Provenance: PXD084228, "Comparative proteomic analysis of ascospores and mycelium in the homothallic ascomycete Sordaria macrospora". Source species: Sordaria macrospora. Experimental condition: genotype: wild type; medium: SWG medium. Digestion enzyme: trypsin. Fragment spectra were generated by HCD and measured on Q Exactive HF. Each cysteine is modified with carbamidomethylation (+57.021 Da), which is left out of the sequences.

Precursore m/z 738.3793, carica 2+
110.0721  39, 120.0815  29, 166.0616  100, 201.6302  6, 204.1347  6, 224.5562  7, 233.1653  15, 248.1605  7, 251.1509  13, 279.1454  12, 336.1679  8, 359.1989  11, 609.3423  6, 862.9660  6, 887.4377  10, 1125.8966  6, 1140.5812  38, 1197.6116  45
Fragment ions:
y3 +SPR 359.20
y5 +IH 609.34
y7 +YD 887.44
y10 +PGV 1140.58
y11 +G 1197.61
b1 +[Formyl]-H 166.06
b2 +I 279.15
b3 +G 336.17
a2 251.15
imm(H) 110.07
Match: [Formyl]-HIGPGVYDIHSPR (confidence 0.90)
Modifications: formylation on the N-terminus
Explained intensity: 78%
From protein: 5-methyltetrahydropteroyltriglutamate--homocysteine S-methyltransferase (SMACR_05345, A0A8S8ZWH3)
Protein positions: 696-708
Observed mass: 1474.744 Da
Residues whose order the peaks leave open: P4-V6, Y7-D8, I9-H10, S11-R13